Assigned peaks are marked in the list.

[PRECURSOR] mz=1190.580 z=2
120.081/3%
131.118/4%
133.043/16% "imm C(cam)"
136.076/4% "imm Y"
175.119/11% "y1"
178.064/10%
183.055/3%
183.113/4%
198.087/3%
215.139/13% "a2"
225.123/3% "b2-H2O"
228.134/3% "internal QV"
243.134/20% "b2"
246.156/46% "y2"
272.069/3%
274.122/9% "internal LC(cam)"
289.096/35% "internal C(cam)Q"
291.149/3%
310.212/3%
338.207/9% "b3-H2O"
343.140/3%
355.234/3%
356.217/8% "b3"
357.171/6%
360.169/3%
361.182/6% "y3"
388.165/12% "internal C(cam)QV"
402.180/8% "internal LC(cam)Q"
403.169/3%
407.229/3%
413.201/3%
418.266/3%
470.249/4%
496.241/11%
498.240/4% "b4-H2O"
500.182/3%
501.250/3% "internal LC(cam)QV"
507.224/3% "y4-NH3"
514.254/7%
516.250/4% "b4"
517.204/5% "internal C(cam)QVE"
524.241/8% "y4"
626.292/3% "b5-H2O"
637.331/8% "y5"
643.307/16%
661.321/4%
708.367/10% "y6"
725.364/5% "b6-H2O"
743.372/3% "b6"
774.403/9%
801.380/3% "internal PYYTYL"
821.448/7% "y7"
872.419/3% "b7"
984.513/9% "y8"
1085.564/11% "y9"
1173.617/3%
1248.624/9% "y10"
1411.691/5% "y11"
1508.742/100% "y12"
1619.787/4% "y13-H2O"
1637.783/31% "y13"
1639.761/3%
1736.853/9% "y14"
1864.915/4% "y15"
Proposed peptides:
1. ELLC(cam)QVEPYYTYLALYDAR (confident, 99%)
Mods: carbamidomethylation on C4; Formula: C110H162N24O33S; Calculated mass: 2379.1457 Da; Bonds covered: 17 of 18; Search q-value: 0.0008; Residues the ladder does not order: E1-L2

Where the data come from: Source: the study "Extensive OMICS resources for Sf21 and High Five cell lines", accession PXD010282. Species listed for the study: Spodoptera frugiperda and Trichoplusia ni. Conditions of this sample: strain: Sf21; material: cells; extract: tryptic peptides, high pH reversed-phase prefractionated; method: MaxQuant Andromeda peak list, HCD FTMS. For digestion, trypsin was used. Fragment m/z values are singly charged equivalents where a charge could be assigned, and as recorded otherwise.